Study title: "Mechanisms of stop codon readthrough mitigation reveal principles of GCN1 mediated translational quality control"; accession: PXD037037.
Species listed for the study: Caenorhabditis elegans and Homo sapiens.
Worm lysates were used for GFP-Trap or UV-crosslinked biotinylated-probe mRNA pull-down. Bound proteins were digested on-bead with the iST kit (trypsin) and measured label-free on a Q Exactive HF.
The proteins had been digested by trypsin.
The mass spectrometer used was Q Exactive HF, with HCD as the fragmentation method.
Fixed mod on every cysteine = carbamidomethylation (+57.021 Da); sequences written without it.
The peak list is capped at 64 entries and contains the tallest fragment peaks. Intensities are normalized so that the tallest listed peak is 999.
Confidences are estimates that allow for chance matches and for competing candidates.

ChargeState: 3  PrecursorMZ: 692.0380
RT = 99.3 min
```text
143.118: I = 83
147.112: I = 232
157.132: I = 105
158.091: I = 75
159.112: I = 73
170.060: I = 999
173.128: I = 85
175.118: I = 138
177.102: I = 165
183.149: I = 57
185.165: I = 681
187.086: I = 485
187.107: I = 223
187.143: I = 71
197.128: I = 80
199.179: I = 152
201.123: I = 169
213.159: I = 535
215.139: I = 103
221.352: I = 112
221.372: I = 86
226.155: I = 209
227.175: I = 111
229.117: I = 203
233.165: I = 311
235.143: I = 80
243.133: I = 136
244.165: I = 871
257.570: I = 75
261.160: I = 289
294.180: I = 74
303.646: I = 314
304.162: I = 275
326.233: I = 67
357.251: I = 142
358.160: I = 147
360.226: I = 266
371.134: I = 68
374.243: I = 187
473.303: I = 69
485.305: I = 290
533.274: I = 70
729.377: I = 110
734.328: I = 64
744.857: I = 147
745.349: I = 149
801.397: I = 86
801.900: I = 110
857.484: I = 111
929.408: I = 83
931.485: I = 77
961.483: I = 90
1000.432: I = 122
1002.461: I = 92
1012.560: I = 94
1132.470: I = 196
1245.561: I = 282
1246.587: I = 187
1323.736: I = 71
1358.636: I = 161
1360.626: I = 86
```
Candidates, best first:
  VLFLLGADGGCITRQ[+0.9840]DLPK (prob. 0.40)
  none of these (prob. 0.60)
Observed mass: 2073.092 Da
Peak identities:
ion	m/z
y1	147.112
y2	244.165
y3	357.251
y14(2+)	744.857
y15(2+)	801.397
y17(2+)	931.485
b2	213.159
b3	360.226
b4	473.303
y2-H2O	226.155
a2	185.165
internal-Q[+0.9840]DL	358.160
internal-LFL	374.243
y15(2+) 13C	801.900